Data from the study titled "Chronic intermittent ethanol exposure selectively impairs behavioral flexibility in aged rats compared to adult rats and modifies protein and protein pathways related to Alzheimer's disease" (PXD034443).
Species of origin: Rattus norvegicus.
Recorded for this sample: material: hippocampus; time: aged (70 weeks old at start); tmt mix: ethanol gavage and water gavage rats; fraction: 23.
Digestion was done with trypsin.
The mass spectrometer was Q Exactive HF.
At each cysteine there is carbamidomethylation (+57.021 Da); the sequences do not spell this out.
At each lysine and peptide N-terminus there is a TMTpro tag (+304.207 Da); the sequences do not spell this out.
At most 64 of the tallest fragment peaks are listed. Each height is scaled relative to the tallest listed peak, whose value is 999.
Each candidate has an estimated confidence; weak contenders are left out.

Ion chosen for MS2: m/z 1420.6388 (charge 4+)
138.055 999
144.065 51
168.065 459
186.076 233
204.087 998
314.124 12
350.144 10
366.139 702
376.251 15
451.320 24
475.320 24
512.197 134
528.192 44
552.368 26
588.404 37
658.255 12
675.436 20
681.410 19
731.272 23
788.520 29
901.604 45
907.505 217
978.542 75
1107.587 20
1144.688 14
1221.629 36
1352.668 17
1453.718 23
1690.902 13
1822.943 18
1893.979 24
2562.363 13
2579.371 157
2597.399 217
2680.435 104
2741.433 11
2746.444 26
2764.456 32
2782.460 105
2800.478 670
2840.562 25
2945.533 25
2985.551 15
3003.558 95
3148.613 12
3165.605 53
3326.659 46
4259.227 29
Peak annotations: 138.055 ox HexNAc fragment, 144.065 ox HexNAc fragment, 168.065 ox HexNAc-2H2O, 186.076 ox HexNAc-H2O, 204.087 ox HexNAc, 366.139 ox HexHexNAc, 376.251 b(1), 451.320 y(1), 475.320 b(2), 512.197 ox HexHexNAcFuc, 528.192 ox Hex2HexNAc, 552.368 y(2), 588.404 b(3), 675.436 b(4), 681.410 y(3), 788.520 b(5), 901.604 b(6), 907.505 y(5), 978.542 y(6), 1107.587 y(7), 1144.688 b(8), 1221.629 y(8), 1352.668 y(9), 1453.718 y(10), 1690.902 b(13), 2597.399 Y0, 2800.478 Y1, 3003.558 Y2, 3165.605 Y3
Shortlist: {"AVISLLNETMNEAPEETK, glycosylated (about 3082 Da of glycan, composition uncertain)": "90%"}
Neutral mass: 5678.526 Da